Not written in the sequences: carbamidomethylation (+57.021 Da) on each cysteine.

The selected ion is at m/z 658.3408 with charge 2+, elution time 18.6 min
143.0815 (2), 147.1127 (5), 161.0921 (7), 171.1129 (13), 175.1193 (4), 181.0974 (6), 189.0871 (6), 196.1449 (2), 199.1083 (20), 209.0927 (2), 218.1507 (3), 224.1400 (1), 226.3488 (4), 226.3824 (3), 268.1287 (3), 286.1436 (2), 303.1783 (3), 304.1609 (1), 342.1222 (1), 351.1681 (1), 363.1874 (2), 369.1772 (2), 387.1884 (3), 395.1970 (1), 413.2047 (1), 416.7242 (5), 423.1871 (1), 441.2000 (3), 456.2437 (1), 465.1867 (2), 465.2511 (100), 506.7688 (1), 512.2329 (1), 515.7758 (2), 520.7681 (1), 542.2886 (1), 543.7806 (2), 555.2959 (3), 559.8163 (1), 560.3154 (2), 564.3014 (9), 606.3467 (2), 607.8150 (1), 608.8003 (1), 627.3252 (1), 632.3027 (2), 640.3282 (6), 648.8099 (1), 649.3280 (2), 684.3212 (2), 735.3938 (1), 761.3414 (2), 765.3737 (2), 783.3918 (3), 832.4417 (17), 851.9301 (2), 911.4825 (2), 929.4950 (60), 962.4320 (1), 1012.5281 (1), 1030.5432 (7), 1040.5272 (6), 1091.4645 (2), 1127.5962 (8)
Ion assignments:
147.1127 y(1) +K
606.3467 y(6)
735.3938 y(7) +E
832.4417 y(8) +P
416.7242 y(8)++
929.4950 y(9) +P
465.2511 y(9)++
1030.5432 y(10) +T
515.7758 y(10)++
1127.5962 y(11) +P
564.3014 y(11)++
607.8150 y(12)++ +S
189.0871 b(2) +TS
286.1436 b(3) +P
387.1884 b(4) +T
911.4825 y(9)-H2O
456.2437 y(9)-H2O++
1012.5281 y(10)-H2O
506.7688 y(10)-H2O++
555.2959 y(11)-H2O++
268.1287 b(3)-H2O
369.1772 b(4)-H2O
161.0921 a(2)
171.1129 internal-PT-CO
181.0974 internal-PT-H2O
199.1083 internal-PT
Peptide: TSPTPPESATTVK
Estimated confidence: confident, 99%
Runners-up: n/a
Mods: none
Elemental formula: C56H94N14O22
Monoisotopic mass: 1314.6667 Da
Matched intensity: 78%
Bond coverage: 8 of 12
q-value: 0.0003
Measured neutral mass: 1314.667 Da
Residues whose order the peaks leave open: S8-V12

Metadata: Taxon: Homo sapiens. The sample: strain: MCF7; material: cells; extract: pan-14-3-3 immunoprecipitation. Digest: trypsin. Run on Orbitrap Exploris 480, fragmented with HCD.